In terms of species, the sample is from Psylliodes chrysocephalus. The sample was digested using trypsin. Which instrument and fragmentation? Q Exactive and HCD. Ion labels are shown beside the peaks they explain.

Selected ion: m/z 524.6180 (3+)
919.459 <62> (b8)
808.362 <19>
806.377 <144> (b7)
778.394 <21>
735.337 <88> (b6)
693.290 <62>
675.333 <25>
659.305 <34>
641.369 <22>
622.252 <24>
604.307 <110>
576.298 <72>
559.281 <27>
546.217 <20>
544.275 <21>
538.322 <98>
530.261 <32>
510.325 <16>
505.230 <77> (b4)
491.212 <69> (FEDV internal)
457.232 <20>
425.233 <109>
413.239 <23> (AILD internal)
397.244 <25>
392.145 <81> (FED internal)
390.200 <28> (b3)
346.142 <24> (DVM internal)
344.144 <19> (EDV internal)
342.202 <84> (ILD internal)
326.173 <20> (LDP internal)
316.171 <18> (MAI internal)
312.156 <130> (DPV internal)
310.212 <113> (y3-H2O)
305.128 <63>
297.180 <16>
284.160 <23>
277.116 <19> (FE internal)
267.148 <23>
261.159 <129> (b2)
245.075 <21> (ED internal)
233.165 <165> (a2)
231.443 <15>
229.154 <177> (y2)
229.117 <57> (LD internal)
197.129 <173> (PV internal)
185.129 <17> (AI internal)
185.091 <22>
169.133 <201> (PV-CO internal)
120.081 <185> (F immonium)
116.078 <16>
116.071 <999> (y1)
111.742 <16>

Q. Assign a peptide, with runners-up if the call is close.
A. IFEDVMAILDPVLP (99%)